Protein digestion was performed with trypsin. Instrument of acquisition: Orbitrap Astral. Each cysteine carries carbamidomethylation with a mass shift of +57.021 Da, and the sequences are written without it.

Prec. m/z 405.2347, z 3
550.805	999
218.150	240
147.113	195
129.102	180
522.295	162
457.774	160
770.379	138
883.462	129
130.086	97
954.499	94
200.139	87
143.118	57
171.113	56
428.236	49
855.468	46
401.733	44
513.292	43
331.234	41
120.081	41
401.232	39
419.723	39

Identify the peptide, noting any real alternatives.
LGELRDQAIAK [confident]

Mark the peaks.
129.102 (y1-H2O) | 130.086 (y1-NH3) | 143.118 (a2) | 147.113 (y1) | 171.113 (b2) | 200.139 (y2-H2O) | 218.150 (y2) | 331.234 (y3) | 401.232 (y7(2+)) | 457.774 (y8(2+)) | 513.292 (y9-H2O(2+)) | 522.295 (y9(2+)) | 550.805 (y10(2+)) | 855.468 (a8) | 883.462 (b8)